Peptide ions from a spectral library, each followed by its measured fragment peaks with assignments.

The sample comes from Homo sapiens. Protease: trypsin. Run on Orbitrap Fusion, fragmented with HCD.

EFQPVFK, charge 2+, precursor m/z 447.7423
70.066 / 18% [Imm-P]
72.082 / 20% [Imm-V]
73.048 / 4%
74.061 / 3%
84.045 / 19% [Imm-E-H2O]
84.082 / 15% [Imm-K-NH3]
86.097 / 100%
91.058 / 7%
101.072 / 51% [Imm-Q]
101.079 / 3%
102.056 / 6% [a_1]
104.054 / 6%
110.072 / 8%
120.082 / 39% [Imm-F]
129.066 / 3%
129.103 / 23% [y_1-H2O]
130.087 / 10% [y_1-NH3]
136.076 / 10%
142.123 / 4%
147.114 / 21% [y_1]
149.024 / 4%
157.133 / 3%
167.056 / 4%
169.134 / 12%
173.128 / 3%
175.120 / 8%
187.145 / 8%
197.129 / 17%
199.181 / 8%
201.124 / 7%
215.140 / 4%
217.138 / 3%
222.610 / 3%
229.119 / 3%
231.114 / 37%
233.165 / 2%
249.124 / 13% [a_2]
251.122 / 3%
259.110 / 18% [b_2-H2O]
276.135 / 11%
276.170 / 8% [y_2-H2O]
294.183 / 37% [y_2]
300.680 / 5%
343.017 / 2%
344.201 / 6%
359.031 / 8%
361.029 / 25%
362.027 / 5%
387.169 / 15% [b_3-H2O]
393.251 / 7% [y_3]
490.305 / 54% [y_4]
563.330 / 5%
564.337 / 9%
599.286 / 3%
600.361 / 5%
601.338 / 18% [y_5-NH3]
651.344 / 2%
666.347 / 3%
667.343 / 5%
678.359 / 7%
679.364 / 8%
779.410 / 4%
780.412 / 10%
782.383 / 4%
P(correct): 99%

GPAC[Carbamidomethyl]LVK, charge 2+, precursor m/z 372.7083
56.050 / 6%
60.045 / 5%
70.066 / 69% [Imm-P]
72.082 / 60% [Imm-V]
73.048 / 5%
74.061 / 7%
84.045 / 7%
84.082 / 61% [Imm-K-NH3]
86.097 / 100% [Imm-L/I]
87.056 / 4%
91.058 / 13%
101.072 / 4%
102.056 / 10%
104.054 / 10%
110.072 / 27%
120.081 / 41%
127.087 / 68% [a_2]
129.103 / 81% [y_1-H2O]
130.087 / 26% [y_1-NH3]
133.044 / 4% [Imm-C(cam)]
136.076 / 6%
143.119 / 6%
147.113 / 47% [y_1]
155.082 / 31% [b_2]
171.113 / 4%
175.120 / 23%
185.166 / 6%
197.129 / 10%
199.181 / 6%
203.122 / 5%
211.109 / 10%
215.140 / 6%
226.120 / 10% [b_3]
229.119 / 5%
232.076 / 8% [internal AC[Carbamidomethyl]]
244.040 / 4%
246.183 / 11% [y_2]
254.151 / 6%
258.148 / 7%
274.123 / 6% [internal C[Carbamidomethyl]L]
275.208 / 5%
276.156 / 6%
285.011 / 5%
286.011 / 7%
287.008 / 4%
288.204 / 10%
329.129 / 4% [internal PAC[Carbamidomethyl]]
344.198 / 39% [y_6++]
345.160 / 16% [internal AC[Carbamidomethyl]L]
355.072 / 6%
356.073 / 8%
357.070 / 6%
359.271 / 5% [y_3]
389.247 / 6%
390.209 / 5%
442.215 / 5% [internal PAC[Carbamidomethyl]L]
445.315 / 8%
486.273 / 4%
503.294 / 15%
516.354 / 16%
519.298 / 13% [y_4]
590.335 / 43% [y_5]
607.319 / 5%
615.418 / 6%
P(correct): 99%